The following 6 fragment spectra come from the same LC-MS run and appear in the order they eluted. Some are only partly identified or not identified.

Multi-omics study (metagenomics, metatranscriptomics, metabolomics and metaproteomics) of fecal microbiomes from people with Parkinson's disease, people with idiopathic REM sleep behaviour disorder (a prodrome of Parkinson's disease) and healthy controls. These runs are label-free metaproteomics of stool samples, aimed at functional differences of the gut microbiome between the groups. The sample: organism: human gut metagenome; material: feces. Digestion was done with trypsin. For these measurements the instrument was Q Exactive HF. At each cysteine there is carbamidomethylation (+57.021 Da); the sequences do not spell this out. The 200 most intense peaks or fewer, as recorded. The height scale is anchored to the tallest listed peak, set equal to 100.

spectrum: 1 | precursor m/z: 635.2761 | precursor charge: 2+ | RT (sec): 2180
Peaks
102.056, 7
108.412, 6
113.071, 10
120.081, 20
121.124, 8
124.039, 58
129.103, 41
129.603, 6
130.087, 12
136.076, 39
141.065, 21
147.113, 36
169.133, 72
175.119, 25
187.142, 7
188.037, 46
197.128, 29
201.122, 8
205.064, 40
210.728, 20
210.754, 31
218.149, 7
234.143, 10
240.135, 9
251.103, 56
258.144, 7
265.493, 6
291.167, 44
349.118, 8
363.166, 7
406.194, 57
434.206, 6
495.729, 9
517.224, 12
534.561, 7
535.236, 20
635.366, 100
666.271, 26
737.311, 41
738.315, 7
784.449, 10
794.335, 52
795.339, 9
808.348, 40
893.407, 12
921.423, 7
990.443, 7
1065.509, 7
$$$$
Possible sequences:
- GM(+15.99)GSIAAMEN(+0.98)GSK | 0.99
Chemical formula: C49H84N14O21S2
Precursor error: -0.0 ppm
Assignments: imm. E (102.06) | y1-H2O (129.10) | y1-NH3 (130.09) | b2-CH4SO (141.07) | y1 (147.11) | b2 (205.06) | y2 (234.14) | int. GSI-H2O (240.14) | int. GSI (258.14) | y3 (291.17) | b4 (349.12) | y4 (406.19) | y10-H2O(2+) (495.73) | y5-H2O (517.22) | y5 (535.24) | y6 (666.27) | y7 (737.31) | y7 iso1 (738.32) | y8 (808.35) | y9 (921.42) | y10-H2O (990.44)

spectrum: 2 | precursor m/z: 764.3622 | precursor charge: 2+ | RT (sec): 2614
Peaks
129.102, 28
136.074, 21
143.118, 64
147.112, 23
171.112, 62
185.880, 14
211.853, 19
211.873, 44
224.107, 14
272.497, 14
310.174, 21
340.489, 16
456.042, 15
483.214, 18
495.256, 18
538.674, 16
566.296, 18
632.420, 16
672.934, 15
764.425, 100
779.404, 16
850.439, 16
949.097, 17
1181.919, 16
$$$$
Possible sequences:
- AVEETM(+15.99)ANVAGQYK as its M+1 isotope | 0.99
Chemical formula: C64H103N17O24S
Assignments: y1-H2O (129.10) | imm. Y (136.07) | a2 (143.12) | y1 (147.11) | b2 (171.11) | y2 (310.17) | y4 (495.26) | y5 (566.30) | y7 (779.40) | y8 (850.44)

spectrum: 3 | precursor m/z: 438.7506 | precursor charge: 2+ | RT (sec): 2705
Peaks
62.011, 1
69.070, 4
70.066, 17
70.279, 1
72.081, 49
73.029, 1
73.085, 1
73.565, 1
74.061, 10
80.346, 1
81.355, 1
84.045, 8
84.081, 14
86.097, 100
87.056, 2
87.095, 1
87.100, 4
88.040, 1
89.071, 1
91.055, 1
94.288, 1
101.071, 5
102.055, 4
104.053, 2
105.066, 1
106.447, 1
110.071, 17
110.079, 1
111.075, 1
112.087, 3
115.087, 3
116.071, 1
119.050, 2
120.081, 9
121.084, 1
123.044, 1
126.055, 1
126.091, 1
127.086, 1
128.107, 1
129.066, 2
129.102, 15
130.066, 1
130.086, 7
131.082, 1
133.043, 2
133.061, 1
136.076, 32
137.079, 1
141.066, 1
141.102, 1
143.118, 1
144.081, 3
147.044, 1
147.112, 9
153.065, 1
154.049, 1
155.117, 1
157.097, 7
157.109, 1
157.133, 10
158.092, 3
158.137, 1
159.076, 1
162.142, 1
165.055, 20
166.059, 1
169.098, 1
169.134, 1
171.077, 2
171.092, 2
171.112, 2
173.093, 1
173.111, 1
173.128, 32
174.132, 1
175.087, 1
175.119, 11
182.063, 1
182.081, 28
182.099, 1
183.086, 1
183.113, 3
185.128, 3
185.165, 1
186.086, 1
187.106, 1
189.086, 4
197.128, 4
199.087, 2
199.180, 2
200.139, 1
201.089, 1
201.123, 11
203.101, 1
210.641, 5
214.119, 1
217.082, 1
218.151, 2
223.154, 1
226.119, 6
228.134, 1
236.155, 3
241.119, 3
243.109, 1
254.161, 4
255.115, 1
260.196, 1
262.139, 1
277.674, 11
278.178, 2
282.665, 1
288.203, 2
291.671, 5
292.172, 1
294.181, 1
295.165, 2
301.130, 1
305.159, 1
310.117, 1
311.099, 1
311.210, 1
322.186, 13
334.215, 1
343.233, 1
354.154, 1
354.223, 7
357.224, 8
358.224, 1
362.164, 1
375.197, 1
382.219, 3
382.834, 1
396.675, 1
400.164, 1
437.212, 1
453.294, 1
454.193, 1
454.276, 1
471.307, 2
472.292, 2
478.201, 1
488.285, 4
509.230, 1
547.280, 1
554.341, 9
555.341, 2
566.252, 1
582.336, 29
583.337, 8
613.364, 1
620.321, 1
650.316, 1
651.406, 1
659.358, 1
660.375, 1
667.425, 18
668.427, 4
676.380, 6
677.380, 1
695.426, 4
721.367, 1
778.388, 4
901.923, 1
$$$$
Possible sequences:
- TVRPQIY | 0.95
Chemical formula: C40H65N11O11
Precursor error: +0.2 ppm
Termini: one end was not made by the enzyme
Assignments: imm. P (70.07) | imm. V (72.08) | imm. V iso1 (73.09) | a1 (74.06) | imm. Q-NH3 (84.05) | imm. L/I (86.10) | imm. L/I iso1 (87.10) | imm. Q (101.07) | imm. R-NH3 (112.09) | imm. Y (136.08) | imm. Y iso1 (137.08) | a2 (173.13) | a2 iso1 (174.13) | y1 (182.08) | y1 iso1 (183.09) | b2-H2O (183.11) | b2 (201.12) | int. PQ (226.12) | int. RP (254.16) | b5-H2O(2+) (282.67) | b5(2+) (291.67) | b5(2+) iso1 (292.17) | y2 (295.17) | b3 (357.22) | b3 iso1 (358.22) | int. RPQ (382.22) | b4 (454.28) | a5 (554.34) | a5 iso1 (555.34) | b5 (582.34) | b5 iso1 (583.34) | a6 (667.43) | a6 iso1 (668.43) | y5 (676.38) | y5 iso1 (677.38) | b6 (695.43)

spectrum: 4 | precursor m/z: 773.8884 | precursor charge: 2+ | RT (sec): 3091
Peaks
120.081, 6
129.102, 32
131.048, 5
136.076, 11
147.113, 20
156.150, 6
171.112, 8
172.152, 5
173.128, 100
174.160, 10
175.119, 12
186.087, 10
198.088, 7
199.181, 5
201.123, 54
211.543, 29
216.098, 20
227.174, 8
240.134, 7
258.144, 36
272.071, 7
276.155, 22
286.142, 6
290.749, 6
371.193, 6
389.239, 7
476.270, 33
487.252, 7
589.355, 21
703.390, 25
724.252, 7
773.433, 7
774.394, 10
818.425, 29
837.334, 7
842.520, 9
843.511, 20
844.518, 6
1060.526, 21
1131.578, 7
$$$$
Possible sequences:
- SLTNANQN(+0.98)NISIEK | 0.80
- SLTNANQNN(+0.98)ISIEK | 0.15
The doubt is over which residue is modified.
Assignments under the best match: y1-H2O (129.10) | y1 (147.11) | a2 (173.13) | int. NA (186.09) | int. TN-H2O (198.09) | b2 (201.12) | int. TN (216.10) | y2-H2O (258.14) | y2 (276.16) | y3 (389.24) | y4 (476.27) | b5 (487.25) | y5 (589.36) | y7 (818.43) | y9 (1060.53)

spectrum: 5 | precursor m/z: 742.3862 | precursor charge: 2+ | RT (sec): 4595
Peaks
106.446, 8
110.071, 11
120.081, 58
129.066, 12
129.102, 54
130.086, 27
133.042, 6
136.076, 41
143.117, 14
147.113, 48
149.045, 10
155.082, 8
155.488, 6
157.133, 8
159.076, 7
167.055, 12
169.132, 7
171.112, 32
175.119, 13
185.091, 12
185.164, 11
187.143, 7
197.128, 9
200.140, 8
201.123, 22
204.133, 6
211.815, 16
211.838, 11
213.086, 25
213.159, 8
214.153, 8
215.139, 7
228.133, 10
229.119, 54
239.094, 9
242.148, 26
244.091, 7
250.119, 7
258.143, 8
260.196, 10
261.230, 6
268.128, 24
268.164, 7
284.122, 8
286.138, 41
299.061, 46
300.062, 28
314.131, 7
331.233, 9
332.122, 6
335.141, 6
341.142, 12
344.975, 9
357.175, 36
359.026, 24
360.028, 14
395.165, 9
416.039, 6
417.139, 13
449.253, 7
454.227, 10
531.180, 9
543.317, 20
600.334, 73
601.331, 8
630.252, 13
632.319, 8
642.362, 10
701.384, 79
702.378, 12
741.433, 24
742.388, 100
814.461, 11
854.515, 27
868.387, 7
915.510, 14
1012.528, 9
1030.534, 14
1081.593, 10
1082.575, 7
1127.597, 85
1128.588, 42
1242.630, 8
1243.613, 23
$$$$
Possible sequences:
- AGIDPS(+27.99)TLTGPDAIK | 0.85
Chemical formula: C64H106N16O24
Precursor error: +0.8 ppm
Assignments: b2 (129.07) | y1-H2O (129.10) | y1-NH3 (130.09) | y1 (147.11) | a3 (214.15) | b3 (242.15) | y2 (260.20) | int. PDA (284.12) | int. GID (286.14) | int. PS(+27.99)T (314.13) | y3 (331.23) | int. GPDA (341.14) | b4 (357.18) | y9-H2O(2+) (449.25) | b5 (454.23) | y5 (543.32) | y6 (600.33) | y6 iso1 (601.33) | y7 (701.38) | y7 iso1 (702.38) | precursor(2+) (742.39) | y8 (814.46) | y9 (915.51) | y10-H2O (1012.53) | y10 (1030.53) | y11 (1127.60) | y11 iso1 (1128.59) | y12 (1242.63)

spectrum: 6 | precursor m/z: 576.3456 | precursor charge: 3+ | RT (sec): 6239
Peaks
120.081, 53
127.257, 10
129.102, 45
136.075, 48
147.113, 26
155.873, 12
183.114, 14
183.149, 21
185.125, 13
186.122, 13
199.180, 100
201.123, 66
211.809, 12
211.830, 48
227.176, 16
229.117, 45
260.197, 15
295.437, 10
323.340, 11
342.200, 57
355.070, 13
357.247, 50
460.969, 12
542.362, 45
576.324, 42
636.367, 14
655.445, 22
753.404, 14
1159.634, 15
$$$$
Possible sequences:
- LLDIIGDM(+15.99)ALIGKPIK as its M+1 isotope | 0.99
Chemical formula: C79H140N18O22S
Assignments: y1-H2O (129.10) | y1 (147.11) | int. AL (185.13) | int. GK (186.12) | a2 (199.18) | int. LD-CO (201.12) | b2 (227.18) | int. LD (229.12) | y2 (260.20) | b3 (342.20) | y3 (357.25) | y5 (542.36) | y12(2+) (636.37) | y6 (655.45)